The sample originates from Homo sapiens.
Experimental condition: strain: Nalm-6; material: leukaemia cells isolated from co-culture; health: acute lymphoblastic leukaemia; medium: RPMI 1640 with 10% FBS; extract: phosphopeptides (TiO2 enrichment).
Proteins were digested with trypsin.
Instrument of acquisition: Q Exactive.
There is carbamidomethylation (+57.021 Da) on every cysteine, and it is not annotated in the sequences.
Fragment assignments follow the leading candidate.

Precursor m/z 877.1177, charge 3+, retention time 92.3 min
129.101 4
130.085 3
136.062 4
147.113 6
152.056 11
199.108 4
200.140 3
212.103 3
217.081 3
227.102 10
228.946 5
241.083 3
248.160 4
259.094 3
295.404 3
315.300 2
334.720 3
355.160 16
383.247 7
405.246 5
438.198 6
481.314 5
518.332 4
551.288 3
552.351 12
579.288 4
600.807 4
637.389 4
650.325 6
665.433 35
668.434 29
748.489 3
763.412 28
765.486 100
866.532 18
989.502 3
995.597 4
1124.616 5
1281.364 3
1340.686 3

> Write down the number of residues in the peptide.
The peptide has 24 residues.

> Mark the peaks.
147.11 y1 +K, 248.16 y2 +T, 668.43 y6, 334.72 y6++, 765.49 y7 +P, 383.25 y7++, 866.53 y8 +T, 1124.62 y10 +EE, 1340.69 y12 +SE, 200.14 b2 +KA, 579.29 b5 +S(+79.97)LV, 650.33 b6 +A, 763.41 b7 +L, 989.50 b9 +PE, 129.10 y1-H2O, 130.09 y1-NH3, 481.31 b5-H3PO4, 552.35 b6-H3PO4, 665.43 b7-H3PO4, 600.81 b11-H2O++, 199.11 int(TP), 217.08 int(SE), 227.10 int(PE), 241.08 int(EE-H2O), 259.09 int(EE), 355.16 int(PEQ), 405.25 int(PPPL), 518.33 int(PPPLL)

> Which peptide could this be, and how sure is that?
KAS(+79.97)LVALPEQTASEEETPPPLLTK 99%

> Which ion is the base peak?
m/z 765.486 is assigned as y7, that is, the last 7 residues (PPPLLTK), charge 1+.

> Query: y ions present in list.
y1, y2, y6, y7, y8, y10 and y12.

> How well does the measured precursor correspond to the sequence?
A theoretical m/z of 877.1173 puts the error at +0.5 ppm.

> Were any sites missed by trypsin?
Yes, 1; the enzyme did not cut after K1.